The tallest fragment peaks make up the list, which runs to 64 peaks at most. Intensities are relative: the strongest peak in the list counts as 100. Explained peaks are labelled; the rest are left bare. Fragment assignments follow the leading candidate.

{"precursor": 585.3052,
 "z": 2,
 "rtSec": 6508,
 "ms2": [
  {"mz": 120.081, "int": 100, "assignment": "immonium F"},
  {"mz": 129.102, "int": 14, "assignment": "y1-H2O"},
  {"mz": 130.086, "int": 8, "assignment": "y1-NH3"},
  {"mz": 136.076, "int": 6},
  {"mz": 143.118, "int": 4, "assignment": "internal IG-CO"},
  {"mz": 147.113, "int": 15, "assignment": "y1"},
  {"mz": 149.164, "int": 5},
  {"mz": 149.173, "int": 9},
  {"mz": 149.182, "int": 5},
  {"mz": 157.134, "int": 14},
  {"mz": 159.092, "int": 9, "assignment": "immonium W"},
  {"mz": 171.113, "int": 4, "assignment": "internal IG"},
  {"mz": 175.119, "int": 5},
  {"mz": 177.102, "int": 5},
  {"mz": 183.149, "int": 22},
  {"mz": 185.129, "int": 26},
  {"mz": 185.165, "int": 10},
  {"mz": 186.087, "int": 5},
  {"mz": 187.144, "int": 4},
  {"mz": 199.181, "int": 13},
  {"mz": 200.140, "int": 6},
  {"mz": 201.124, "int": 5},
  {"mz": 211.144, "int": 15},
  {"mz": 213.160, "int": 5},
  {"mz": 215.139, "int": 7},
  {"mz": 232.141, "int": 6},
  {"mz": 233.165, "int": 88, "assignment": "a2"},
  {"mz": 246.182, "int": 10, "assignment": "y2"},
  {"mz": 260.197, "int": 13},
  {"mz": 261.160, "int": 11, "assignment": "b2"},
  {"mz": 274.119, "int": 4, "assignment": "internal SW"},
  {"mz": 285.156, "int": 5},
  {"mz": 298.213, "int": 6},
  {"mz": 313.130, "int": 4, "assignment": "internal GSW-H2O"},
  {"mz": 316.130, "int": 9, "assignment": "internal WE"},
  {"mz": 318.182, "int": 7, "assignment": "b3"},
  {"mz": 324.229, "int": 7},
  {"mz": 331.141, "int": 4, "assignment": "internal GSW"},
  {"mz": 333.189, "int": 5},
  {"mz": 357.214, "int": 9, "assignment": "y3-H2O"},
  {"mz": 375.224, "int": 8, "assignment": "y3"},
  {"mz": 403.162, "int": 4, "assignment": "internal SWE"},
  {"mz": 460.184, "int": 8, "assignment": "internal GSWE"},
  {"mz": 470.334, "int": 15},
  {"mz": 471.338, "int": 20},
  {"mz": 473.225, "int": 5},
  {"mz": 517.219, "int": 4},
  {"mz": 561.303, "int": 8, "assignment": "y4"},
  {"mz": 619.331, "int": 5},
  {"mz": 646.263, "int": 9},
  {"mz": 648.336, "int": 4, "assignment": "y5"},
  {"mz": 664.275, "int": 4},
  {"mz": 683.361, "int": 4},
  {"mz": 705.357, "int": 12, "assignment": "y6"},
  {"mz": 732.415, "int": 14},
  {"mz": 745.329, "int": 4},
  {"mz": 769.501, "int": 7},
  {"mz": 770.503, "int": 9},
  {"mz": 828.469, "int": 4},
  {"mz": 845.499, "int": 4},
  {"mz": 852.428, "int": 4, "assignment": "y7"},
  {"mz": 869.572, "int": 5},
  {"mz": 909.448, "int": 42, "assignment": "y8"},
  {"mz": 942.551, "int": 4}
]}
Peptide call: FIGFGSWEVK
Assignment confidence: 99%
PTMs: none | Formula: C58H80N12O14 | Calculated mass: 1168.5917 Da | Precursor mass error: +3.5 ppm | Source protein: DNA-binding protein HU 1 (hupA, D5RAC4) | Residues: 44-53 | Precursor neutral mass: 1168.596 Da

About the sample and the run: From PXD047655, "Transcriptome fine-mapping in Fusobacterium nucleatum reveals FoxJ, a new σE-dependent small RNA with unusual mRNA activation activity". The analysed material came from Fusobacterium nucleatum subsp. nucleatum ATCC 23726. Conditions of this sample: strain: ATCC 23726; material: cells; genome: NZ_CP028109.1. Digestion of the proteins employed trypsin. The instrument was Orbitrap Fusion, and the fragmentation method was HCD.